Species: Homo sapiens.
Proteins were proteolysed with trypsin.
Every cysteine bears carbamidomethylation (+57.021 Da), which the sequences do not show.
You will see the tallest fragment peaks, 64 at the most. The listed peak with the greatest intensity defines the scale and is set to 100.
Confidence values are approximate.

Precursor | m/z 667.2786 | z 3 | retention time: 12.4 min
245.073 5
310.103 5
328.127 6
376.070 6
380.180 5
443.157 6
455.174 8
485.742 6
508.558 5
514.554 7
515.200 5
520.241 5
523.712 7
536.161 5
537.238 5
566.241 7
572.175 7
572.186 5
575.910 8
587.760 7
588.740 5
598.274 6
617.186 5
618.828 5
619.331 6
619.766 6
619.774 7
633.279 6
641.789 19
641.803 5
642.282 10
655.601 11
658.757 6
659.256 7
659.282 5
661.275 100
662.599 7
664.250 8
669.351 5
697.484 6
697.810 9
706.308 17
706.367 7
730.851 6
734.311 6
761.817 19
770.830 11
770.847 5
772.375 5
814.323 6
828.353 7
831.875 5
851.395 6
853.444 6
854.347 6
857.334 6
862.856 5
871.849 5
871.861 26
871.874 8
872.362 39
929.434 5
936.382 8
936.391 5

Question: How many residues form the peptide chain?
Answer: It has 16 residues.

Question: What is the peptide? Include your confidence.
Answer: QESDEESRPQNANY(+79.97)PR (0.99)

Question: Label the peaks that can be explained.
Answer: y3 515.200 | y6 814.323 | y9++ 598.274 | y10++ 641.789 | y11++ 706.308 | y12++ 770.830 | y13++ 828.353 | y14++ 871.861 | y15++ 936.382 | y10-NH3++ 633.279 | y12-H2O++ 761.817 | y14-H2O++ 862.856 | b5-NH3 572.186 | b13-H2O++ 734.311 | precursor-H2O+++ 661.275 | y14++ iso1 872.362

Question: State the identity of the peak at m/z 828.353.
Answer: It is y13++ at m/z 828.353: the last 13 residues (DEESRPQNANYPR), charge 2+.

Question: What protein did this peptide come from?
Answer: Transcription intermediary factor 1-alpha (TRIM24, O15164), residues 742 to 757.